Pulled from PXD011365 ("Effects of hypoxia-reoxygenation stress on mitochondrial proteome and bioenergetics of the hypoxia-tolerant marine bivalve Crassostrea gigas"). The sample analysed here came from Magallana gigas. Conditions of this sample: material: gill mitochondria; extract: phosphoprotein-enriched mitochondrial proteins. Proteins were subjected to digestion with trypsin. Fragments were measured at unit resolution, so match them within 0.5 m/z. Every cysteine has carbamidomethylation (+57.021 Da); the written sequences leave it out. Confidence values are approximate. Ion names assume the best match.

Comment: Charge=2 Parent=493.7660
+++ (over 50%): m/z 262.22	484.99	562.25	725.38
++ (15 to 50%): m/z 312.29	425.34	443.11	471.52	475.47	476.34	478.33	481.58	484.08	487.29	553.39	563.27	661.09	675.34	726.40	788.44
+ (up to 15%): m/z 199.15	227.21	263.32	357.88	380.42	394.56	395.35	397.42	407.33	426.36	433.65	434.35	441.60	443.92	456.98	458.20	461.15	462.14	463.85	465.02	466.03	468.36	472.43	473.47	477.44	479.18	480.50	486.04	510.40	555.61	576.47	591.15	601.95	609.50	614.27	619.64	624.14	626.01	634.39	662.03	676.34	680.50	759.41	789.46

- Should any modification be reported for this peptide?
  No modification to report.

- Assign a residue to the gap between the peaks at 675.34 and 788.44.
  Gap 113.10: leucine or isoleucine (L/I), residue mass 113.08.

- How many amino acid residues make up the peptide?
  Peptide length = 10 residues.

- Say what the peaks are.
  262.22 [y2], 562.25 [y6], 675.34 [y7], 788.44 [y8], 199.15 [b2], 312.29 [b3], 425.34 [b4], 553.39 [b6], 725.38 [b8], 407.33 [b4-H2O], 478.33 [b5-H2O], 434.35 [y4 or y9-H2O²⁺], 484.99 [p-H2O²⁺], 426.36 [b4 isotope], 479.18 [b5-H2O isotope], 563.27 [y6 isotope], 676.34 [y7 isotope], 726.40 [b8 isotope], 789.46 [y8 isotope]

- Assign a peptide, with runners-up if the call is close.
  1) TPLLAGGDSR | firm